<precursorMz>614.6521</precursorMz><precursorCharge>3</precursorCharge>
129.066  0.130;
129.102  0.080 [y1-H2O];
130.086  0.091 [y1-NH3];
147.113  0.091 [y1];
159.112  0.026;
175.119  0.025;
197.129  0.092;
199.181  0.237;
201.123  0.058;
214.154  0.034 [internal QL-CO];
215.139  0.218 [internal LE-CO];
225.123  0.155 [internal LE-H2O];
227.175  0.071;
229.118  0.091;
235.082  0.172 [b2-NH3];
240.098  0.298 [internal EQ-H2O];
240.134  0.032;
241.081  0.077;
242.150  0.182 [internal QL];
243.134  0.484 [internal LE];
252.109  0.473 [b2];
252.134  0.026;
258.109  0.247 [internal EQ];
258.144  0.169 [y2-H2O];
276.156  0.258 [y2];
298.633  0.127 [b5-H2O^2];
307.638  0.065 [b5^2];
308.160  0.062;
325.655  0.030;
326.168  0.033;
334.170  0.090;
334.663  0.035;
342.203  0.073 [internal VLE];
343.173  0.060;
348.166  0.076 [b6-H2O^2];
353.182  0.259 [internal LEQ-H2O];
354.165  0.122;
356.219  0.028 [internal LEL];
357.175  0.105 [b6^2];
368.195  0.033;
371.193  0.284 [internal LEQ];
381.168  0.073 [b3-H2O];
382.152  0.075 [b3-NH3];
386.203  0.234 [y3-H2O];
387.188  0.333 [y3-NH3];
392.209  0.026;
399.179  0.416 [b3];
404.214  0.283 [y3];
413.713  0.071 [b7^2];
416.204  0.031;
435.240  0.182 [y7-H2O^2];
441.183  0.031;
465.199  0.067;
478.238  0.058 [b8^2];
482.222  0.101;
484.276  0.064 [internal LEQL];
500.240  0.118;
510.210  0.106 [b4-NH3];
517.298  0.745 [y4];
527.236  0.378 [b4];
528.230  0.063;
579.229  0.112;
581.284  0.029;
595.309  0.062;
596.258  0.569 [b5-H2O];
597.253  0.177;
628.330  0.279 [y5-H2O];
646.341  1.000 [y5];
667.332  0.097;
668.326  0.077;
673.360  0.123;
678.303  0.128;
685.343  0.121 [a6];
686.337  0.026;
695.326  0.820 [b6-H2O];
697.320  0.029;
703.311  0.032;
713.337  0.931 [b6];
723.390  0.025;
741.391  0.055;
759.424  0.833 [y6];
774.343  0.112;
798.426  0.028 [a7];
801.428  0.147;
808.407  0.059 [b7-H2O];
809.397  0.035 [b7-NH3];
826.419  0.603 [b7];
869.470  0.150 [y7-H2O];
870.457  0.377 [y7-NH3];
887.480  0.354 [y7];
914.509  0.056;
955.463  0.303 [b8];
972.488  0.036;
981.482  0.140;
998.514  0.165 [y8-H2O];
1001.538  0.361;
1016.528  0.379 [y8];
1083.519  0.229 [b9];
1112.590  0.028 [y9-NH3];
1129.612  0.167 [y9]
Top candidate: NHFQSVLEQLELQEK
Assignment confidence: firm, 99%
Elemental formula: C81H128N22O27
Calculated monoisotopic mass: 1840.9319 Da
Intensity explained: 80%
Precursor neutral mass: 1840.934 Da
Order taken from the database: N1-H2

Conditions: Species sampled: Homo sapiens. For digestion, trypsin was used. Tandem mass spectra were obtained by HCD.